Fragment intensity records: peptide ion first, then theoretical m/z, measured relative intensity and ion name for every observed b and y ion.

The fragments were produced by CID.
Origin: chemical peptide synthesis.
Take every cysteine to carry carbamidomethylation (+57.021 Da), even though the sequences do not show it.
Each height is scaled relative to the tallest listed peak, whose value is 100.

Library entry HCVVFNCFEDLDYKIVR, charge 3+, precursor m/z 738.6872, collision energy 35
258.1868 ... 1 (y4++)
274.1874 ... 5 (y2)
298.0968 ... 15 (b2)
322.1547 ... 1 (b5++)
339.7185 ... 16 (y5++)
379.1761 ... 10 (b6++)
387.2714 ... 18 (y3)
397.1653 ... 11 (b3)
397.2320 ... 11 (y6++)
453.7740 ... 10 (y7++)
459.1915 ... 8 (b7++)
496.2337 ... 16 (b4)
511.2875 ... 10 (y8++)
515.3664 ... 12 (y4)
575.8088 ... 6 (y9++)
597.2469 ... 4 (b9++)
643.3021 ... 15 (b5)
649.3430 ... 12 (y10++)
678.4297 ... 25 (y5)
711.3025 ... 29 (b11++)
729.3583 ... 68 (y11++)
757.3450 ... 9 (b6)
768.8159 ... 2 (b12++)
786.3798 ... 14 (y12++)
793.4567 ... 28 (y6)
850.3476 ... 6 (b13++)
859.9140 ... 40 (y13++)
906.5407 ... 17 (y7)
909.4482 ... 54 (y14++)
917.3757 ... 13 (b7)
958.9824 ... 100 (y15++)
970.9371 ... 7 (b15++)
1020.4713 ... 9 (b16++)
1021.5677 ... 26 (y8)
1038.9977 ... 72 (y16++)
1064.4441 ... 7 (b8)
1150.6102 ... 16 (y9)
1193.4867 ... 4 (b9)
1297.6787 ... 5 (y10)
1308.5135 ... 11 (b10)
1421.5977 ... 2 (b11)
1457.7094 ... 1 (y11)
1536.6246 ... 4 (b12)
1571.7522 ... 2 (y12)
1699.6880 ... 1 (b13)
1718.8207 ... 1 (y13)
1817.8890 ... 1 (y14)
1827.7830 ... 1 (b14)

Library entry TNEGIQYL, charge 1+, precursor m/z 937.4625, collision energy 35
295.1652 ... 4 (y2)
345.1405 ... 2 (b3)
402.1619 ... 2 (b4)
423.2238 ... 17 (y3)
515.2460 ... 20 (b5)
536.3079 ... 3 (y4)
593.3293 ... 4 (y5)
643.3046 ... 52 (b6)
722.3719 ... 20 (y6)
806.3679 ... 100 (b7)
836.4149 ... 2 (y7)

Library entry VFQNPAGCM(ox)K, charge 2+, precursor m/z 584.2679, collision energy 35
247.1441 ... 17 (b2)
294.1482 ... 4 (y2)
340.1487 ... 7 (y6++)
375.2027 ... 21 (b3)
397.1702 ... 1 (y7++)
454.1789 ... 7 (y3)
461.1995 ... 60 (y8++)
489.2456 ... 37 (b4)
511.2003 ... 34 (y4)
534.7337 ... 25 (y9++)
657.3355 ... 10 (b6)
679.2902 ... 100 (y6)
714.3569 ... 3 (b7)
793.3331 ... 74 (y7)
874.3876 ... 4 (b8)
921.3917 ... 36 (y8)
1021.4230 ... 5 (b9)
1068.4601 ... 1 (y9)

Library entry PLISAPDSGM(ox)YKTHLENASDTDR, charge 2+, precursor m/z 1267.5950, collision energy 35
391.1936 ... 89 (y3)
411.2602 ... 8 (b4)
482.2973 ... 45 (b5)
506.2205 ... 16 (y4)
593.2526 ... 34 (y5)
664.2897 ... 29 (y6)
693.8340 ... 4 (y12++)
694.3770 ... 100 (b7)
775.3657 ... 3 (y13++)
778.3326 ... 96 (y7)
781.4091 ... 6 (b8)
838.4305 ... 3 (b9)
877.3941 ... 24 (y15++)
907.3752 ... 59 (y8)
920.9102 ... 8 (y16++)
935.9538 ... 6 (b17++)
978.4236 ... 3 (y17++)
985.4659 ... 7 (b10)
1020.4592 ... 93 (y9)
1026.9500 ... 23 (y18++)
1072.5018 ... 9 (b20++)
1123.0258 ... 13 (b21++)
1148.5293 ... 24 (b11)
1157.5182 ... 52 (y10)
1219.0686 ... 62 (y22++)
1258.5658 ... 79 (y11)
1276.6241 ... 22 (b12)
1386.6608 ... 38 (y12)
1514.7308 ... 33 (b14)
1549.7241 ... 39 (y13)
1627.8148 ... 12 (b15)
1753.7810 ... 8 (y15)
1756.8574 ... 38 (b16)
1840.8130 ... 58 (y16)
1870.9004 ... 6 (b17)
1955.8400 ... 11 (y17)

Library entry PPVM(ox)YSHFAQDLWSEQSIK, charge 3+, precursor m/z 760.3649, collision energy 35
238.1474 ... 1 (y4++)
260.1969 ... 1 (y2)
294.1812 ... 1 (b3)
346.1847 ... 1 (y6++)
347.2289 ... 4 (y3)
414.6891 ... 19 (b7++)
439.2243 ... 1 (y7++)
441.2166 ... 1 (b4)
475.2875 ... 9 (y4)
488.2233 ... 19 (b8++)
495.7664 ... 1 (y8++)
523.7418 ... 26 (b9++)
553.2798 ... 1 (y9++)
587.7711 ... 26 (b10++)
604.2800 ... 9 (b5)
604.3301 ... 9 (y5)
617.3091 ... 2 (y10++)
645.2846 ... 100 (b11++)
691.3120 ... 34 (b6)
691.3621 ... 34 (y6)
701.8267 ... 46 (b12++)
726.3619 ... 6 (y12++)
794.8663 ... 12 (b13++)
794.8914 ... 12 (y13++)
828.3709 ... 20 (b7)
838.3823 ... 9 (b14++)
838.4073 ... 9 (y14++)
877.4414 ... 59 (y7)
902.9036 ... 9 (b15++)
919.9390 ... 1 (y15++)
966.9329 ... 9 (b16++)
975.4393 ... 6 (b8)
990.5255 ... 22 (y8)
993.4567 ... 4 (y16++)
1010.4489 ... 9 (b17++)
1042.9910 ... 1 (y17++)
1046.4764 ... 6 (b9)
1066.9910 ... 2 (b18++)
1091.5173 ... 3 (y18++)
1105.5524 ... 20 (y9)
1174.5350 ... 1 (b10)
1233.6110 ... 10 (y10)
1289.5619 ... 2 (b11)
1304.6481 ... 9 (y11)
1402.6460 ... 1 (b12)
1451.7166 ... 1 (y12)
1588.7253 ... 1 (b13)
1588.7754 ... 1 (y13)
1675.7573 ... 1 (b14)
1675.8075 ... 1 (y14)

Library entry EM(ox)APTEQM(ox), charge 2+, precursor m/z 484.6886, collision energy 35
166.0532 ... 29 (y1)
277.0853 ... 16 (b2)
294.1118 ... 59 (y2)
348.1224 ... 19 (b3)
423.1544 ... 14 (y3)
445.1751 ... 4 (b4)
524.2021 ... 5 (y4)
546.2228 ... 16 (b5)
621.2549 ... 42 (y5)
675.2654 ... 100 (b6)
692.2920 ... 3 (y6)
803.3240 ... 72 (b7)

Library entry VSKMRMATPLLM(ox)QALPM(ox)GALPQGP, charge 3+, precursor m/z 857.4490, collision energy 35
301.1506 ... 1 (y3)
367.1960 ... 1 (b6++)
398.2034 ... 17 (y4)
446.2432 ... 1 (b4)
453.2384 ... 4 (b8++)
501.7648 ... 1 (b9++)
511.2875 ... 2 (y5)
558.3068 ... 3 (b10++)
582.3246 ... 2 (y6)
602.3443 ... 1 (b5)
614.8489 ... 3 (b11++)
639.3461 ... 1 (y7)
688.3666 ... 6 (b12++)
733.3848 ... 1 (b6)
752.3959 ... 4 (b13++)
787.9144 ... 8 (b14++)
804.4219 ... 3 (b7)
844.4564 ... 18 (b15++)
883.4342 ... 14 (y9)
892.9828 ... 1 (b16++)
905.4695 ... 4 (b8)
966.5005 ... 2 (b17++)
995.0112 ... 1 (b18++)
996.5182 ... 4 (y10)
1030.5298 ... 7 (b19++)
1063.0520 ... 1 (y20++)
1067.5554 ... 1 (y11)
1087.0719 ... 100 (b20++)
1128.5723 ... 1 (y21++)
1135.5983 ... 3 (b21++)
1192.6196 ... 1 (y22++)
1195.6140 ... 2 (y12)
1199.6276 ... 27 (b22++)
1228.1382 ... 17 (b23++)
1342.6494 ... 1 (y13)
1455.7334 ... 1 (y14)
1665.8702 ... 1 (y16)
1687.9056 ... 1 (b15)